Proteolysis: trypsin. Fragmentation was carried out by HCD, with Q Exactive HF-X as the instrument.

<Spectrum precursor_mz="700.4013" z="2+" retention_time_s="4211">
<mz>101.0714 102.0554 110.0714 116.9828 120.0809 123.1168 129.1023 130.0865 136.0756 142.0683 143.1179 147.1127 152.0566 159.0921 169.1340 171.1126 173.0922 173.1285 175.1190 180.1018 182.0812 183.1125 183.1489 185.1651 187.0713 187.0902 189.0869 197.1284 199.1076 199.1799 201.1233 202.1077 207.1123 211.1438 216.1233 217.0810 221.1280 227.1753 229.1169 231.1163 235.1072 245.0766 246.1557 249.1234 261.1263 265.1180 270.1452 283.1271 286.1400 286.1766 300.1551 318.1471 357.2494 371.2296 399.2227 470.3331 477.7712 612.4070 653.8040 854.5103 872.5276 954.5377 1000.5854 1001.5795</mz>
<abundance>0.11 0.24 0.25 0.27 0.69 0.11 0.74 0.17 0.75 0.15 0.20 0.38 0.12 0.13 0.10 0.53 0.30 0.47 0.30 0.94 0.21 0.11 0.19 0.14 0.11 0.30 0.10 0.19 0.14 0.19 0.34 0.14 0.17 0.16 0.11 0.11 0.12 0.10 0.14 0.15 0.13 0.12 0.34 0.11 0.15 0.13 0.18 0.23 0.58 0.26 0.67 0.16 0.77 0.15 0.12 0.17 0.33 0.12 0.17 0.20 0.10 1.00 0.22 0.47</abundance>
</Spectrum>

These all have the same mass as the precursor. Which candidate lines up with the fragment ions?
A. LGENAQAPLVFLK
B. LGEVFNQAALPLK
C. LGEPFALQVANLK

Option B: LGEVFNQAALPLK. Matched b and y fragment ions: 3 for A, 9 for B and 3 for C.

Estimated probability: 0.99
Ion assignments:
imm Q 101.0714
imm E 102.0554
imm F 120.0809
y1-18 129.1023
y1-17 130.0865
a2 143.1179
y1 147.1127
b2 171.1126
int GEV 286.1400
b3 300.1551
y3 357.2494
a4 371.2296
b4 399.2227
y4 470.3331
y6 612.4070
y8 854.5103
y9 1001.5795